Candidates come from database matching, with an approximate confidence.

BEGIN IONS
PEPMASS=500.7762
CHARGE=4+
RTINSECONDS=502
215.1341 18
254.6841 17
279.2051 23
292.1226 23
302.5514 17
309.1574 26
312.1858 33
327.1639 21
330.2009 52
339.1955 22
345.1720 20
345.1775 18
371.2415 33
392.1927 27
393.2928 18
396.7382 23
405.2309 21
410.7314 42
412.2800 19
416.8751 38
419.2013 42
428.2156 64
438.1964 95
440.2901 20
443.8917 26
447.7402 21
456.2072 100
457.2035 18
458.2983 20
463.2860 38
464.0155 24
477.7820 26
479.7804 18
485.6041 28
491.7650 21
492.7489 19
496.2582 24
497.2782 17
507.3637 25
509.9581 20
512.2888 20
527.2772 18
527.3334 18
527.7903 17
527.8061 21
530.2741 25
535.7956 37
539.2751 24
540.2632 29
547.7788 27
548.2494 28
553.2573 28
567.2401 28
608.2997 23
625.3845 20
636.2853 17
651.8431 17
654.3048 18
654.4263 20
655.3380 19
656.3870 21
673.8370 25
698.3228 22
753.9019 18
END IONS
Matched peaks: {"y3 +PLT": 330.20, "y4 +K": 458.30, "y6 +PV": 654.43, "b3 +ESK": 345.18, "b12(2+)": 673.84, "y3-H2O": 312.19, "y4-H2O": 440.29, "y9-NH3(2+)": 479.78, "y10-H2O(2+)": 527.81, "y12-NH3(2+)": 656.39, "b3-H2O": 327.16, "b4-H2O": 456.21, "b5-H2O": 553.26, "b6-H2O": 654.30, "b10-H2O(2+)": 547.78, "internal PSPH": 419.20}
Leading candidate: ESKEPTQKPSPHPVKPLT
Posterior probability: 0.60
Close rivals: none in contention

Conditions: Source species: Mus musculus. Endogenous peptide extraction from mouse plasma (6 µL equivalent) and organs (400 µg equivalent); timsTOF HT LC-MS with DDA and DIA acquisition; some liver DDA runs compare precursor charge ranges 1-5 and 2-5. Sample preparation did not include digestion with a protease. Source instrument: timsTOF HT.